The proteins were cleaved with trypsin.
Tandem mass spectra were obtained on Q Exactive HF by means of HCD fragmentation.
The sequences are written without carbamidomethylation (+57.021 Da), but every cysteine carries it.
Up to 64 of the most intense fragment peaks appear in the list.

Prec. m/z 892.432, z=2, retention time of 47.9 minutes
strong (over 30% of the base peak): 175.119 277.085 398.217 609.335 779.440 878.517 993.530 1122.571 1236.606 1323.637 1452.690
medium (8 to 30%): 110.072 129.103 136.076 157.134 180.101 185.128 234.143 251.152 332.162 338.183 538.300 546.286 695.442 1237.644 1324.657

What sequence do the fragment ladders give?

The uncharged mass of the precursor at m/z 892.432 (2+) is 1782.849 Da.

The y series is read from the C-terminus and starts from water plus a proton (19.018):
y1 175.119: +156.101 = R
y2 338.183: +163.064 = Y
y4 538.300: +200.117 = a gap that could be L/I + S, or T + V
y5 609.335: +71.035 = A
y7 779.440: +170.105 = a gap that could be A + V, or G + L/I
y8 878.517: +99.077 = V
y9 993.530: +115.013 = D
y10 1122.571: +129.041 = E
y11 1236.606: +114.035 = N
y12 1323.637: +87.031 = S
y13 1452.690: +129.053 = E
The last y ion falls 331.17 short of MH+, which corresponds to a gap (residues unknown)

b-ion series, N-terminus onward, starting at 1.007 (a proton):
b2 185.128: +184.121 = a gap that could be A + L/I
b3 332.162: +147.034 = M(+15.99)

So far the sequence reads (184.121 Da)M(ox)ESNEDV(170.105 Da)A(200.117 Da)YR, with masses in place of the unread parts.

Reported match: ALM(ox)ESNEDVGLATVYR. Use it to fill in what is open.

The gap of 184.121 is AL, calculated 184.121.
The gap of 170.105 is GL, calculated 170.106.
The gap of 200.117 is TV, calculated 200.116.
Whole peptide: calculated 1782.846 Da, measured 1782.849.

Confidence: 0.99
Peaks accounted for:
175.119: y1
338.183: y2
538.300: y4
609.335: y5
779.440: y7
878.517: y8
993.530: y9
1122.571: y10
1236.606: y11
1323.637: y12
1452.690: y13
185.128: b2
332.162: b3
157.134: a2
277.085: internal M(ox)E
136.076: imm Y